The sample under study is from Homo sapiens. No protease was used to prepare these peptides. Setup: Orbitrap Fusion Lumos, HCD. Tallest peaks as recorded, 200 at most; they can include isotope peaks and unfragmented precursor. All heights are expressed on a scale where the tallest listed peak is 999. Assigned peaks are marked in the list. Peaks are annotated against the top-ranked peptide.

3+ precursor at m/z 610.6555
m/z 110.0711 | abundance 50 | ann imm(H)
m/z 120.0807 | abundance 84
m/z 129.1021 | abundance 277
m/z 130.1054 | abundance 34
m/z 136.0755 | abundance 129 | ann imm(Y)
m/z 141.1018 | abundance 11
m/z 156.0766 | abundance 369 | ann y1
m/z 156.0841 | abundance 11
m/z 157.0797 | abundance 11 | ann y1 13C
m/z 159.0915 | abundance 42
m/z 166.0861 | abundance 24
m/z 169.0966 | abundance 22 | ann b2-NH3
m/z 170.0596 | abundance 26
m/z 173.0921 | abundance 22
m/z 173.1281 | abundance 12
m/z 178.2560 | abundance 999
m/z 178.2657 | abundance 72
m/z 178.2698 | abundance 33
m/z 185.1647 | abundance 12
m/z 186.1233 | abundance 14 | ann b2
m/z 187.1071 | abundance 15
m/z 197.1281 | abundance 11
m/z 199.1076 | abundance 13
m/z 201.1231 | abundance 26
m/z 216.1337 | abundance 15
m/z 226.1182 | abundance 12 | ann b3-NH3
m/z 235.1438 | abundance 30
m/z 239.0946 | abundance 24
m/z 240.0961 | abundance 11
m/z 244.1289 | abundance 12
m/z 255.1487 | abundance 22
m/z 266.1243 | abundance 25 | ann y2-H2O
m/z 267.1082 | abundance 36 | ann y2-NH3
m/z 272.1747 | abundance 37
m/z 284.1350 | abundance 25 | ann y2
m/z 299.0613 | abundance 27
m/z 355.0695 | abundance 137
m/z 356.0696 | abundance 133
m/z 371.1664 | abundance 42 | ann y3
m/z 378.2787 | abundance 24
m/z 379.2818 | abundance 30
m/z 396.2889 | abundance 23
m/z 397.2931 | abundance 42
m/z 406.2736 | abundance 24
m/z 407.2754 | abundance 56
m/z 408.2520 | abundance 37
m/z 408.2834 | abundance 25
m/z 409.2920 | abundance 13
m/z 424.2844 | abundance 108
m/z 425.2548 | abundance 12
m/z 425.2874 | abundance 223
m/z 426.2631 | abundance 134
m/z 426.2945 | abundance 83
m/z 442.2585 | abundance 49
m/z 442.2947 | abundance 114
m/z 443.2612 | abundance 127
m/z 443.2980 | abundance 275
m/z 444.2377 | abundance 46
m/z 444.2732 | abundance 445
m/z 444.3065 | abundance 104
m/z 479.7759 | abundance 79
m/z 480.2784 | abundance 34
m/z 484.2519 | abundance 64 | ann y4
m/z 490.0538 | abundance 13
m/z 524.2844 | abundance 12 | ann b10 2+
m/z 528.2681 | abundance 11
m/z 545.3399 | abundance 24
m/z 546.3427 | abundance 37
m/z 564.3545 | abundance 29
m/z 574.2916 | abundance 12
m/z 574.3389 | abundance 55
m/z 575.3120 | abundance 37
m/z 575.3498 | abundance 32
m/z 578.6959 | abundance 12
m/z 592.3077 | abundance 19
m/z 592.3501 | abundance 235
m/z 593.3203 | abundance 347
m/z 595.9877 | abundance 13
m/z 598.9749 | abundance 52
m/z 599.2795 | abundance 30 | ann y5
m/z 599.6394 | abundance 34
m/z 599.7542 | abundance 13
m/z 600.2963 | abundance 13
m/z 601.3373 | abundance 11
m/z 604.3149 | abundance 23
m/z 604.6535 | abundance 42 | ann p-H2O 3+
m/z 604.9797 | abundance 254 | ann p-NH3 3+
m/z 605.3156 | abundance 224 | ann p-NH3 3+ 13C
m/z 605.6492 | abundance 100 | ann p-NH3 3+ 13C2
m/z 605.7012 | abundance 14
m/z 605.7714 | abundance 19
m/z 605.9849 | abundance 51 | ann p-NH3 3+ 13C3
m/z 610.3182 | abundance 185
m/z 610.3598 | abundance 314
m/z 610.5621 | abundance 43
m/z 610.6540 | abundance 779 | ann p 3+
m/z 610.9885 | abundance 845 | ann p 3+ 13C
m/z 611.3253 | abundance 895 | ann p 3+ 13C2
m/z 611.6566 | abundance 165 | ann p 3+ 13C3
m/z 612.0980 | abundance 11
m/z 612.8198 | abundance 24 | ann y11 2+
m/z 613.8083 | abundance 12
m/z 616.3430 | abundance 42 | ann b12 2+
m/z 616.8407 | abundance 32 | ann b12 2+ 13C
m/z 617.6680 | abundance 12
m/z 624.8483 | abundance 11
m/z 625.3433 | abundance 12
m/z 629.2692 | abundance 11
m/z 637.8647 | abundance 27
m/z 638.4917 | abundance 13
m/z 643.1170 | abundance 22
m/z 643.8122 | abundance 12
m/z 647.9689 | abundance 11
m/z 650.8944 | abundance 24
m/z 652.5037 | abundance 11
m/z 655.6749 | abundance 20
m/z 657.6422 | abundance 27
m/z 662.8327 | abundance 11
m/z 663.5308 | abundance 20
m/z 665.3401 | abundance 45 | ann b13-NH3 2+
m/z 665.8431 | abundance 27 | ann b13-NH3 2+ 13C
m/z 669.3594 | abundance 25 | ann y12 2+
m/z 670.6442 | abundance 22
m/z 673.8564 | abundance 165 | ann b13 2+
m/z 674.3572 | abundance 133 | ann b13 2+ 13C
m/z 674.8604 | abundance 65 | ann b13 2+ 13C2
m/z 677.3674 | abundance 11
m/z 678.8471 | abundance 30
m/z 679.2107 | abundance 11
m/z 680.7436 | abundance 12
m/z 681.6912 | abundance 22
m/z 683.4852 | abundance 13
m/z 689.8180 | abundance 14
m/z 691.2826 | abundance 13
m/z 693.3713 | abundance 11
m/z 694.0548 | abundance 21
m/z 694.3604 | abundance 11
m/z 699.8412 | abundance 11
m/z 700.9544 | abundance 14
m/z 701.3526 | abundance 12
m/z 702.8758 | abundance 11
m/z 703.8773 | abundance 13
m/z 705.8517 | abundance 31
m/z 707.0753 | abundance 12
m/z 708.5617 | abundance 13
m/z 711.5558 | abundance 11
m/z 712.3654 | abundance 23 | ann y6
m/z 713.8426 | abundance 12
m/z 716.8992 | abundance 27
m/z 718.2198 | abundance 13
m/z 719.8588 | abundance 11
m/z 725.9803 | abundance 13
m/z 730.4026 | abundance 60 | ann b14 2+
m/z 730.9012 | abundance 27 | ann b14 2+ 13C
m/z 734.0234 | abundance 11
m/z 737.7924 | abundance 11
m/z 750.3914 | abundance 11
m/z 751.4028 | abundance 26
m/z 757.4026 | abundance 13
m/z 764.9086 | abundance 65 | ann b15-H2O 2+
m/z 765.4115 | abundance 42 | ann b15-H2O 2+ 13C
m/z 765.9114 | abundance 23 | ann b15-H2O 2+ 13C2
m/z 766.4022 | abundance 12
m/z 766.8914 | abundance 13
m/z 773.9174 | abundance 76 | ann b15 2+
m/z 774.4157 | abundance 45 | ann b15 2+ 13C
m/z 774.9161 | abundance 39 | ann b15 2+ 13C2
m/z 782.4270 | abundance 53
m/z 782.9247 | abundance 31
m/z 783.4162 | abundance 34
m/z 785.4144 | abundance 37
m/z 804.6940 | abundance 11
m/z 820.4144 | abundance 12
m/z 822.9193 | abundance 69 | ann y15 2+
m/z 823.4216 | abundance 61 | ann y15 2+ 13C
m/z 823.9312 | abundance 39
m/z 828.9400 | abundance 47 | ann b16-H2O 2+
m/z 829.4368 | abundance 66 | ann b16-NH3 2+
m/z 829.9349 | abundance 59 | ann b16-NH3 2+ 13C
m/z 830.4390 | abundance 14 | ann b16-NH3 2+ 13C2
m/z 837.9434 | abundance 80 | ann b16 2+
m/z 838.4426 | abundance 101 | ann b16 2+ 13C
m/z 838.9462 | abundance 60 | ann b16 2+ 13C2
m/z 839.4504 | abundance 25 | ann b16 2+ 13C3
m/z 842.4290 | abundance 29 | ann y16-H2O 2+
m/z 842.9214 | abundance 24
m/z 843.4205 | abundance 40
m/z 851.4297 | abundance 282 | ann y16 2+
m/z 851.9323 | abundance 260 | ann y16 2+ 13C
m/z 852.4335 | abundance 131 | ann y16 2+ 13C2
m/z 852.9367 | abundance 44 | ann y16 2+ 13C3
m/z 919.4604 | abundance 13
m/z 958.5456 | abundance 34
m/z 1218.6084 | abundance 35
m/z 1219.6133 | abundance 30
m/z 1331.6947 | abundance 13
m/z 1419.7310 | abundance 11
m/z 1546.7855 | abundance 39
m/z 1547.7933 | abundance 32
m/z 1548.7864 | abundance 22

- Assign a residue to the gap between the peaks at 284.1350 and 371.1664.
  Peak-to-peak difference 87.0314; matches serine (S), residue mass 87.0320.

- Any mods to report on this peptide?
  Modifications to report: none.

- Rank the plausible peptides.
  KGGSYLGREVALDLSQH (confidence 99%)